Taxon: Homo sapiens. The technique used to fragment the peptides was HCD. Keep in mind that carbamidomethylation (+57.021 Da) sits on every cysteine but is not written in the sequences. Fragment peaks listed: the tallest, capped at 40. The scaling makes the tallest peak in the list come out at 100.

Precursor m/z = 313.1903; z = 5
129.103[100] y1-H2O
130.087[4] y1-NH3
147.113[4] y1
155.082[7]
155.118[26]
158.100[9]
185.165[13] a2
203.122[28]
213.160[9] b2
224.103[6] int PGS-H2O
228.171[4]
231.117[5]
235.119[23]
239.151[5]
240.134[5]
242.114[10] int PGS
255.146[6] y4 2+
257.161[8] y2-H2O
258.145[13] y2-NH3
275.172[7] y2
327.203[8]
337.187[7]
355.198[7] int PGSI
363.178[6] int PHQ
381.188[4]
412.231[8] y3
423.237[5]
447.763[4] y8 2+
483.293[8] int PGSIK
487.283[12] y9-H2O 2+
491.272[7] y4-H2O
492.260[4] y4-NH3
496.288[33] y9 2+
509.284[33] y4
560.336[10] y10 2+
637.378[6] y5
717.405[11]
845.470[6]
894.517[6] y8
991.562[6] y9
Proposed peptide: LVMVKPGSIKPHQK, 99%
Modified residues: none; Theoretical neutral mass: 1560.9174 Da; Precursor mass error: -1.5 ppm; Intensity explained: 68%; From protein: Elongation factor Tu, mitochondrial (TUFM, P49411); Residues: 341-354; Neutral mass: 1560.915 Da; Residues the ladder does not order: L1-V2, M3-V4, G7-I9